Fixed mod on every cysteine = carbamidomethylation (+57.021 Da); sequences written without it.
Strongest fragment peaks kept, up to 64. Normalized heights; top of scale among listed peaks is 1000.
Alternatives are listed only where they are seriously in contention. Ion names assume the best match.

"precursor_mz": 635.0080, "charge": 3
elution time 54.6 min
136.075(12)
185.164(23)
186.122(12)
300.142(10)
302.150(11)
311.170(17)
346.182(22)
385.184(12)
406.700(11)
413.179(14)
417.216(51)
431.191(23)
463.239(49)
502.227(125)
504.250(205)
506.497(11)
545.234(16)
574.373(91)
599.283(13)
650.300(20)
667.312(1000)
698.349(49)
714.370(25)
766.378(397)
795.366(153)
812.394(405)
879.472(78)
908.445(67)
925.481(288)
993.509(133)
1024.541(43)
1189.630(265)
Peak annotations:
346.182: y(3) +GNR
417.216: y(4) +A
504.250: y(5) +S
667.312: y(6) +Y
766.378: y(7) +V
879.472: y(8) +L
993.509: y(9) +N
1189.630: y(11) +PV
714.370: b(7)
1024.541: b(10) +PVN
185.164: a(2)
302.150: int(PGF)
311.170: int(PVN)
431.191: int(PGFE)
502.227: int(PGFEA)
599.283: int(PGFEAP)
136.075: Y immonium
Top candidate: LVPGFEAPVNLVYSAGNR
Confidence: 0.90
PTMs: none
Molecular formula: C87H135N23O25
Monoisotopic mass: 1901.9999 Da
Precursor mass error: +1.2 ppm
Intensity explained: 67%
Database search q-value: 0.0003
Protein's organism: Clavibacter nebraskensis
Order taken from the database: L1-A7, P8-V9, G16-R18

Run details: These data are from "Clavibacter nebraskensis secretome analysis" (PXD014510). Sampled organism(s): Clavibacter nebraskensis NCPPB 2581. Sample details: material: bacterial secretome; strain: DOAB232 (weakly aggressive); medium: tomato xylem sap (non-host). Enzymatic digestion was performed using trypsin. Data acquired on Q Exactive.